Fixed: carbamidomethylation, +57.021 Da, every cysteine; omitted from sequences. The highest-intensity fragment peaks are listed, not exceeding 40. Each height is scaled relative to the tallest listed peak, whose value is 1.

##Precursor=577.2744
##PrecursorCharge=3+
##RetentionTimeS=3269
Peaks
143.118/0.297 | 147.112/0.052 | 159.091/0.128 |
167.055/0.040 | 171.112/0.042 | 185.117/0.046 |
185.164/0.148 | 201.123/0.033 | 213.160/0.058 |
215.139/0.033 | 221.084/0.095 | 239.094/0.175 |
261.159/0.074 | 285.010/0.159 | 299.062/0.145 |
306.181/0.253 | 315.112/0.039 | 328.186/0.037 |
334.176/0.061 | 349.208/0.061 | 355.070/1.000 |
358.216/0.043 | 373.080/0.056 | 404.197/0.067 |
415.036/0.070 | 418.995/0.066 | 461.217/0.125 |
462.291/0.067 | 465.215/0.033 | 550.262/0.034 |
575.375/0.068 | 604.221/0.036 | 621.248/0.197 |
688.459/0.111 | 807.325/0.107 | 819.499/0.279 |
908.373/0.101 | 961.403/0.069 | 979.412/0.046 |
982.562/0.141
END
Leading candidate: IVLDFYATWCGPCK
Posterior probability: 0.99
Modified residues: only the fixed ones
Elemental formula: C80H116N18O21S2
Error: +0.6 ppm
From protein: Thioredoxin-1 (dhd, P47938)
Residues: 22-35
Species: Drosophila melanogaster
Measured neutral mass: 1728.801 Da
Cleavage: one end was not made by the enzyme
Order not fixed by the main ion series: I1-V2, L3-Y6, P12-C13
Assigned peaks: 147.112 is y1; 159.091 is imm W; 185.164 is a2; 213.160 is b2; 315.112 is internal CGP; 328.186 is internal VLD; 404.197 is y3; 461.217 is y4; 604.221 is y5-NH3; 621.248 is y5; 807.325 is y6; 908.373 is y7; 961.403 is y8-H2O; 979.412 is y8

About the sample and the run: This sample is of Drosophila melanogaster origin. Recorded for this sample: material: ovary; extract: streptavidin-enriched biotinylated peptides. Peptides were generated by digestion with trypsin. Spectra were recorded on Orbitrap Eclipse using HCD fragmentation.